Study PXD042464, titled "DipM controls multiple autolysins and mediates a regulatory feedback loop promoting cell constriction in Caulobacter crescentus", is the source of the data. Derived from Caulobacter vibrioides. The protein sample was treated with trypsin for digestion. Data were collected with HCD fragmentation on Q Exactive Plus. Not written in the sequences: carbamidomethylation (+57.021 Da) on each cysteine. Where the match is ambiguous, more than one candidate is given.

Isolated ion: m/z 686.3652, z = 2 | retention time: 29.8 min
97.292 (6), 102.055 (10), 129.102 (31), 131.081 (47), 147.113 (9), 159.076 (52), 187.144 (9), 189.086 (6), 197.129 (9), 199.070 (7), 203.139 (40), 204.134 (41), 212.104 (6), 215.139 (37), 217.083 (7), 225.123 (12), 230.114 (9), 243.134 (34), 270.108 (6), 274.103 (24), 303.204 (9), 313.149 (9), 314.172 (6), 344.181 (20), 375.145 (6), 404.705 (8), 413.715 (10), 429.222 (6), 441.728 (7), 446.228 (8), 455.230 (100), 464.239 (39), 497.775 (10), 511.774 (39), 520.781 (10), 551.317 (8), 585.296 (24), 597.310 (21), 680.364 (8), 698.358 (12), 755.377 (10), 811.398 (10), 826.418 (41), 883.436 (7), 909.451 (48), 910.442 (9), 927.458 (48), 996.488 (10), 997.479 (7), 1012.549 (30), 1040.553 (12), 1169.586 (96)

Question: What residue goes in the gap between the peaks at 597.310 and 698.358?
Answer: Observed 101.048, residue mass 101.048, matched to threonine (T).

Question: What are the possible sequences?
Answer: TGRNPATGATIEIA (99%)

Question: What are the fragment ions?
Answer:
m/z 102.055: imm E
m/z 131.081: a2
m/z 159.076: b2
m/z 187.144: TI-CO internal
m/z 197.129: TI-H2O internal
m/z 203.139: y2
m/z 212.104: NP internal
m/z 215.139: TI internal
m/z 225.123: IE-H2O internal
m/z 230.114: ATG internal
m/z 243.134: IE internal
m/z 314.172: y3-H2O
m/z 344.181: TIE internal
m/z 404.705: b9-H2O++
m/z 413.715: b9++
m/z 429.222: b4
m/z 455.230: b10-H2O++
m/z 464.239: b10++
m/z 511.774: b11-H2O++
m/z 520.781: b11++
m/z 585.296: b12++
m/z 597.310: b6
m/z 698.358: b7
m/z 755.377: b8
m/z 826.418: b9
m/z 909.451: b10-H2O
m/z 910.442: b10-NH3
m/z 927.458: b10
m/z 1012.549: a11
m/z 1040.553: b11
m/z 1169.586: b12

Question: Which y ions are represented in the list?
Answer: y2.